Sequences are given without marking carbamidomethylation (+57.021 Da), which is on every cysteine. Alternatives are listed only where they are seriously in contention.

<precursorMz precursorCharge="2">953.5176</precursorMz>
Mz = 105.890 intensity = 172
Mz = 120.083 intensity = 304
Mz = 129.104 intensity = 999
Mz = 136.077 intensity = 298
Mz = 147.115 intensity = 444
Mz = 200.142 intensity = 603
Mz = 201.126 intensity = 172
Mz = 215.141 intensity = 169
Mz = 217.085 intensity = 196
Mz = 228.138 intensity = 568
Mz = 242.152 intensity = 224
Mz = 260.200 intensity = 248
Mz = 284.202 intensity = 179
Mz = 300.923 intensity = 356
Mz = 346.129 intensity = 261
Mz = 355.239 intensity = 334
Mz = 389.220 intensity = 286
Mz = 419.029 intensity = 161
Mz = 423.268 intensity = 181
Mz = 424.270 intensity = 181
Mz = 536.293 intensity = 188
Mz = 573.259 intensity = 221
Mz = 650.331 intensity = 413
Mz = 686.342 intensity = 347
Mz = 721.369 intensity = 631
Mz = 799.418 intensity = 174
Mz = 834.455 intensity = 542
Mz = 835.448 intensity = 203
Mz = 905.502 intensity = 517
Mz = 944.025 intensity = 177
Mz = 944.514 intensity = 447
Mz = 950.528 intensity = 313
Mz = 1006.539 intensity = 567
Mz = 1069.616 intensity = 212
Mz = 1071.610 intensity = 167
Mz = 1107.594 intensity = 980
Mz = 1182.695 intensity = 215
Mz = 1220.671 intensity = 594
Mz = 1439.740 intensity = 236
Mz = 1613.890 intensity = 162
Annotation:
- y(1), 147.115
- y(3), 389.220
- y(4), 536.293
- y(5), 650.331
- y(6), 721.369
- y(7), 834.455
- y(8), 905.502
- y(9), 1006.539
- y(10), 1107.594
- y(11), 1220.671
- b(2), 228.138
- b(5), 573.259
- b(6), 686.342
- b(7), 799.418
- y(1)-H2O, 129.104
- a(2), 200.142
- parent-H2O²⁺, 944.514
- int LS, 201.126
- int LT, 215.141
- int SE, 217.085
- int SEE, 346.129
- Imm-F, 120.083
Call: NLSEELLTTALANFNQK
Chance of being right: 0.99
Alternatives: none found
Modified residues: none
Molecular formula: C83H136N22O29
Theoretical neutral mass: 1904.9844 Da
Error: +19.0 ppm
Explained intensity: 71%
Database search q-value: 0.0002
From protein: Helix-turn-helix domain-containing protein (RAK27_14245, A0AAW9JW28)
Taxon: Carnobacterium maltaromaticum

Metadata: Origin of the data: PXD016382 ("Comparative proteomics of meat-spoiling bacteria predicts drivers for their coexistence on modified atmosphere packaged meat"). The sample: material: bacterial cells; medium: meat simulation medium; time: exponential growth phase. For digestion, trypsin was used. Precursors were fragmented using HCD; instrument: Q Exactive HF-X.